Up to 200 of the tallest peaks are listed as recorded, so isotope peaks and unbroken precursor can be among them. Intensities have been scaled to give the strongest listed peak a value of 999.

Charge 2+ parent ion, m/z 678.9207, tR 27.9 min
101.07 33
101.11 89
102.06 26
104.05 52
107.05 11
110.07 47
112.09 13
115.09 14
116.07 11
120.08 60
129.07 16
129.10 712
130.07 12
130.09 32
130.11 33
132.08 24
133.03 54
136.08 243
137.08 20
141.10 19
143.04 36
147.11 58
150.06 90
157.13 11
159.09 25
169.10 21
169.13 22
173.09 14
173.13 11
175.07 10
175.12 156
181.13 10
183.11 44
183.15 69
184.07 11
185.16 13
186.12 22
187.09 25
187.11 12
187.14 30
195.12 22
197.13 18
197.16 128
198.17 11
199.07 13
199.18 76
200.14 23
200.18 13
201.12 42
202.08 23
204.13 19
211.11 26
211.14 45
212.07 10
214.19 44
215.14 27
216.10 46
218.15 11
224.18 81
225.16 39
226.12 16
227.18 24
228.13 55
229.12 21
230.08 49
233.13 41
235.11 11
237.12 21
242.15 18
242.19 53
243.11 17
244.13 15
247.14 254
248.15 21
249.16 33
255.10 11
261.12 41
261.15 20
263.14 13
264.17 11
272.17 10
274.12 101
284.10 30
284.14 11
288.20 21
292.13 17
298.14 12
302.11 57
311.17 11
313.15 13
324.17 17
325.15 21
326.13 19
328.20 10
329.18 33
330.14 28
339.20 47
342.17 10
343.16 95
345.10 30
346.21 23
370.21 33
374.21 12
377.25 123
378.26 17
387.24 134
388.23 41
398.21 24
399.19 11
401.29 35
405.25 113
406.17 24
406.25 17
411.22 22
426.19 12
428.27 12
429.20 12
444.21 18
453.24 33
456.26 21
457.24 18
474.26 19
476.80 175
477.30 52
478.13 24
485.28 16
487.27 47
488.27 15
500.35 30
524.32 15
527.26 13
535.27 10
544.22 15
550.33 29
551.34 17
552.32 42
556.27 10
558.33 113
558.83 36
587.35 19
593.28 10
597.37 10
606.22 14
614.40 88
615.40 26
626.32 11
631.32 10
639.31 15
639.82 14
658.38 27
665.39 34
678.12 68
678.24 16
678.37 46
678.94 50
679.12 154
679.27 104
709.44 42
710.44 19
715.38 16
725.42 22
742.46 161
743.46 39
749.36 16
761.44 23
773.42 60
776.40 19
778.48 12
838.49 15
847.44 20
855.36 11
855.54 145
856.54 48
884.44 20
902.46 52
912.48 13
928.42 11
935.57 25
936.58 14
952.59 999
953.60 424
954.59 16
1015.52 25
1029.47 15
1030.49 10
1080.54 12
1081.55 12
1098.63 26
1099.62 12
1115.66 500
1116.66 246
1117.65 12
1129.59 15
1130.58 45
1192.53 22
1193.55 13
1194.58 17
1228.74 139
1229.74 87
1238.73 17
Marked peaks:
175.12 → y(1) +R
288.20 → y(2) +I
401.29 → y(3) +L
500.35 → y(4) +V
614.40 → y(5) +N
742.46 → y(6) +Q
855.54 → y(7) +L
428.27 → y(7)++
952.59 → y(8) +P
476.80 → y(8)++
1115.66 → y(9) +Y
558.33 → y(9)++
1228.74 → y(10) +I
242.19 → b(2) +KI
405.25 → b(3) +Y
935.57 → y(8)-NH3
1098.63 → y(9)-NH3
224.18 → b(2)-H2O
225.16 → b(2)-NH3
387.24 → b(3)-H2O
388.23 → b(3)-NH3
485.28 → b(4)-NH3
597.37 → b(5)-H2O
101.11 → a(1)
214.19 → a(2)
377.25 → a(3)
183.15 → internal-PL-CO
199.18 → internal-LI-CO
211.14 → internal-PL
227.18 → internal-LI
233.13 → internal-YP-CO
242.15 → internal-LQ
243.11 → internal-QN
261.12 → internal-YP
339.20 → internal-PLQ
374.21 → internal-IYP
453.24 → internal-PLQN
552.32 → internal-PLQNV
665.39 → internal-PLQNVL
101.07 → imm. Q
112.09 → imm. R-NH3
136.08 → imm. Y
137.08 → imm. Y iso1
200.18 → internal-LI-CO iso1
378.26 → a(3) iso1
406.25 → b(3) iso1
477.30 → y(8)++ iso1
558.83 → y(9)++ iso1
615.40 → y(5) iso1
743.46 → y(6) iso1
856.54 → y(7) iso1
936.58 → y(8)-NH3 iso1
953.60 → y(8) iso1
1099.62 → y(9)-NH3 iso1
1116.66 → y(9) iso1
1117.65 → y(9) iso2
1229.74 → y(10) iso1
Candidates:
- KIYPLQNVLIR | confident, 99%
Modified residues: none; Molecular formula: C64H109N17O15; Theoretical neutral mass: 1355.8289 Da; Precursor error: -1.5 ppm; Bonds covered: 10 of 10; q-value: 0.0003; Observed mass: 1355.827 Da; Stretches of unproven order: none

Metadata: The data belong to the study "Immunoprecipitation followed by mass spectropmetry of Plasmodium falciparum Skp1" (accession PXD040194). Organism: Plasmodium falciparum 3D7. Cleaved with trypsin. Note that the data were acquired on Q Exactive HF with HCD fragmentation.